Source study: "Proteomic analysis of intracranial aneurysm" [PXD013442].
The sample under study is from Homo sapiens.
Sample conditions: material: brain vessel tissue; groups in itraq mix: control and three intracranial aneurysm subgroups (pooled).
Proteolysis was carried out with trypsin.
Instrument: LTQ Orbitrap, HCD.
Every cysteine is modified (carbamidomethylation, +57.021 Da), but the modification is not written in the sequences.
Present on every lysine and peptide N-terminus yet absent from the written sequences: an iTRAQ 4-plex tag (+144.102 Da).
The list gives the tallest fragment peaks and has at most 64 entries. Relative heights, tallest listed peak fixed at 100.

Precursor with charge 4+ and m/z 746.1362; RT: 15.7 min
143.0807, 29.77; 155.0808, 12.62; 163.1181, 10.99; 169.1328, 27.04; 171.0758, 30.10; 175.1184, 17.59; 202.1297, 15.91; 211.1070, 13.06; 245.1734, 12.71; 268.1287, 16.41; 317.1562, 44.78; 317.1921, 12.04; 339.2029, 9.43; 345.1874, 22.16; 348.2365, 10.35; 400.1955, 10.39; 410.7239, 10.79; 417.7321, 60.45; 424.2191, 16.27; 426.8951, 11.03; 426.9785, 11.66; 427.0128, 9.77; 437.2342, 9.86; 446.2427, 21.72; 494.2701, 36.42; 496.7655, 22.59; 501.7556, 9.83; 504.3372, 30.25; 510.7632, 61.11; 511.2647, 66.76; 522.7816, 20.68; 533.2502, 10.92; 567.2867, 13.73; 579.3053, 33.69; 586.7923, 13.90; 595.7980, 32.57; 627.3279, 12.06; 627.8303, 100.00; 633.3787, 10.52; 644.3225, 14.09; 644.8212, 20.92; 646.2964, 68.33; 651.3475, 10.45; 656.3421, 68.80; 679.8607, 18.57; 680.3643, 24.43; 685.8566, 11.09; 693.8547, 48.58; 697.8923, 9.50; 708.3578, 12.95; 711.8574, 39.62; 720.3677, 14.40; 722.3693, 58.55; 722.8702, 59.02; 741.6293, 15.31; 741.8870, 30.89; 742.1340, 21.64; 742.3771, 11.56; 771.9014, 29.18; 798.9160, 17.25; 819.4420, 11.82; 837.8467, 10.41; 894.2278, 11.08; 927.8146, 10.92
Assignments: -
Peptide call: no peptide assigned
Measured neutral mass: 2980.516 Da